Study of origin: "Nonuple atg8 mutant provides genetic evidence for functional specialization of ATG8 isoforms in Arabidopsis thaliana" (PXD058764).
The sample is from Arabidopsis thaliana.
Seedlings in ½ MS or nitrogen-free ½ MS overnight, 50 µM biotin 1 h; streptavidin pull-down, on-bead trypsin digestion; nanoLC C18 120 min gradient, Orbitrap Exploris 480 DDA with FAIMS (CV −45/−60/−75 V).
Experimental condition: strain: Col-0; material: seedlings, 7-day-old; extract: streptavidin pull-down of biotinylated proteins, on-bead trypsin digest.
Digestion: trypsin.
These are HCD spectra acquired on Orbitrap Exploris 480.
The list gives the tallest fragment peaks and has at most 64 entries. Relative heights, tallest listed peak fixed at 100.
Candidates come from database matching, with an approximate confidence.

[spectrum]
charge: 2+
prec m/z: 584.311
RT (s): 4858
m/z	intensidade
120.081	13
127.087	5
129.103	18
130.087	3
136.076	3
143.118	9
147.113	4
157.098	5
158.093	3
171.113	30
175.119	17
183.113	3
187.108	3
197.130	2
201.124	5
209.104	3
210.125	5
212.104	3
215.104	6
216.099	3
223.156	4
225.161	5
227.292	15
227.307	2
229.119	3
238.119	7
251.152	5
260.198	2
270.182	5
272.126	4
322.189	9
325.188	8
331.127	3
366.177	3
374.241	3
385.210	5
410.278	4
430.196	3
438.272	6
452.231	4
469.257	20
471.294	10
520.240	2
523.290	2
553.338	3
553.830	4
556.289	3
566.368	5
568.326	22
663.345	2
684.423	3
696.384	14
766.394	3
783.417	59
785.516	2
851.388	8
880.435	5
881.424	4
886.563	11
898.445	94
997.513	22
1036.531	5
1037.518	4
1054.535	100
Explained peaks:
1054.535 → y9
898.445 → y7
783.417 → y6
171.113 → b2
568.326 → y4
997.513 → y8
469.257 → y3
129.103 → internal-GV-CO
175.119 → y1
696.384 → y5
120.081 → F immonium
322.189 → y2
143.118 → a2
215.104 → internal-VD
270.182 → b3
157.098 → internal-GV
880.435 → y7-H2O
385.210 → b4
1036.531 → y9-H2O
1037.518 → y9-NH3
272.126 → internal-GVD
452.231 → y3-NH3
881.424 → y7-NH3
430.196 → internal-VDSQ
187.108 → internal-VD-CO
331.127 → internal-DSQ
766.394 → y6-NH3
158.093 → y1-NH3
216.099 → internal-SQ
Proposed peptide: IGVDSQVFFR, 99%
PTMs: none; Formula: C54H82N14O15; Monoisotopic mass: 1166.6084 Da; Share of listed intensity explained: 75%; Backbone bonds with an ion: 9 of 9; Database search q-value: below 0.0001; Observed mass: 1166.607 Da